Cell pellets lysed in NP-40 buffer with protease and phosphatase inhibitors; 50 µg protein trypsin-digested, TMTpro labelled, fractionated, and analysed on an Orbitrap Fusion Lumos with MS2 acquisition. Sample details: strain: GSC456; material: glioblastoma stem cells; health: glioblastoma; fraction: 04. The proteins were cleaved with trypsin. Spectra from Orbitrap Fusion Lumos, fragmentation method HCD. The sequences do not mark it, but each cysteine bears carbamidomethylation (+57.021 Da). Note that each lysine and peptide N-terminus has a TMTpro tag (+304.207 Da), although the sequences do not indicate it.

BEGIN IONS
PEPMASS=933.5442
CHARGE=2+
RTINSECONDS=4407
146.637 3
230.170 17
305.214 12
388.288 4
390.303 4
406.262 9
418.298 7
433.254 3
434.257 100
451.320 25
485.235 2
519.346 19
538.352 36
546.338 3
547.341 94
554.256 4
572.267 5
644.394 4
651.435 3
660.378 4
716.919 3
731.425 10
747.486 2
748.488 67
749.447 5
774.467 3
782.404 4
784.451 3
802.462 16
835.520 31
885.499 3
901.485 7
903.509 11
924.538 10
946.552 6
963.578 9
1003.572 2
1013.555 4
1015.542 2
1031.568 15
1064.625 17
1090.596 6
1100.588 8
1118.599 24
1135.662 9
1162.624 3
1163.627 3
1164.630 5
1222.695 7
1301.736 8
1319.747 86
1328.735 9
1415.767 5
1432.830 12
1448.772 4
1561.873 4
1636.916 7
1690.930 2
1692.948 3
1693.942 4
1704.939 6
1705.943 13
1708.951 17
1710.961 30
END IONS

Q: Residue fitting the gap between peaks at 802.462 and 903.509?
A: A residue mass of 101.048, that of threonine (T), matches the observed gap of 101.047.

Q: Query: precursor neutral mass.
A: Multiplying (m/z − 1.00728) by 2 gives a neutral mass of 1865.074 Da.

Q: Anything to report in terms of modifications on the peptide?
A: No, there is none to report.

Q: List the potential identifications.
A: EIPSATQSPISK
Reliability: 0.99

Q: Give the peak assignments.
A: whole tag 305.21, a(1) 406.26, b(1) 434.26, y(1) 451.32, int PSATQ 485.24, a(2) 519.35, y(2) 538.35, b(2) 547.34, int PSATQS 572.27, b(3) 644.39, y(3) 651.44, y(10) 2+ 660.38, y(11) 2+ 716.92, b(4) 731.43, y(4) 748.49, a(5) 774.47, b(5)-H2O 784.45, b(5) 802.46, y(5) 835.52, b(6)-H2O 885.50, b(6) 903.51, precursor-H2O 2+ 924.54, y(6)-NH3 946.55, y(6) 963.58, a(7) 1003.57, b(7)-H2O 1013.56, b(7) 1031.57, y(7) 1064.63, b(8)-H2O 1100.59, b(8) 1118.60, y(8) 1135.66, y(9) 1222.70, y(10)-H2O 1301.74, y(10) 1319.75, b(10) 1328.74, b(11) 1415.77, y(11) 1432.83

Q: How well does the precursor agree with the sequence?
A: Calculation gives m/z 933.5450, hence an error of -0.9 ppm.

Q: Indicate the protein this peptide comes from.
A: Myb-binding protein 1A (MYBBP1A, Q9BQG0), residues 1156 to 1167.

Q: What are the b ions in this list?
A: b1, b2, b3, b4, b5, b6, b7, b8, b10 and b11.

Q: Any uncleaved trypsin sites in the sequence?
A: Missed sites: 0.